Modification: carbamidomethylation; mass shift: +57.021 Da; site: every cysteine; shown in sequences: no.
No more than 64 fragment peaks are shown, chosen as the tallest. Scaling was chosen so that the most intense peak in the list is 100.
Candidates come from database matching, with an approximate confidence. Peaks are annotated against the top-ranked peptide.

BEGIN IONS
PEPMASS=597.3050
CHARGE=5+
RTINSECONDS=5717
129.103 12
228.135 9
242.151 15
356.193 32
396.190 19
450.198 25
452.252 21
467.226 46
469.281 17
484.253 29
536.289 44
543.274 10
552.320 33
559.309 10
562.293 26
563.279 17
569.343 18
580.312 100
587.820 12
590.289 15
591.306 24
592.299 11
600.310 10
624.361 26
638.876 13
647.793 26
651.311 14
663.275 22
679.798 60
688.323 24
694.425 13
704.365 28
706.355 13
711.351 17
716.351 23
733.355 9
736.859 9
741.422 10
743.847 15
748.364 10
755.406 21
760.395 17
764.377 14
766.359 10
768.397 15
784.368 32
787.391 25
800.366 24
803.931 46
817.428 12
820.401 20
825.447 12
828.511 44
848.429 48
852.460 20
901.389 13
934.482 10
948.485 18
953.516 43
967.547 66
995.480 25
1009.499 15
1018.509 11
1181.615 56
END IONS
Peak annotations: y6 at 663.275, y8 at 901.389, y12(2+) at 679.798, y13(2+) at 743.847, b6 at 688.323, b7 at 787.391, b11(2+) at 600.310, y1-H2O at 129.103, b4-H2O at 396.190, b11-H2O at 1181.615, b11-H2O(2+) at 591.306, internal-GAL at 242.151
Top candidate: ALNDHHVLLEGALLKPNM(ox)VTHGSDCPK 85%
PTMs: oxidation on M18
Chemical formula: C128H208N38O40S2
Calculated monoisotopic mass: 2981.4851 Da
Matched intensity: 20%
Protein match: Fructose-bisphosphate aldolase 1 (ald-1, Q8I8I2)
Taxon: Toxoplasma gondii
Neutral mass: 2981.489 Da
Order taken from the database: A1-H6, L8-G11, A12-L14, P16-V19, T20-H21, G22-K27

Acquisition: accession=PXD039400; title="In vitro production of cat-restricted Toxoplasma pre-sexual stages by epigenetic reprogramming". The study's record names Homo sapiens and Toxoplasma gondii RH. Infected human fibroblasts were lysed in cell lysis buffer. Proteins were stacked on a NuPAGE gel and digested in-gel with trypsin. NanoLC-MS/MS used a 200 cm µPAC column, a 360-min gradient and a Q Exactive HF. Peptides were produced with trypsin as the protease. Spectrometer: Q Exactive HF.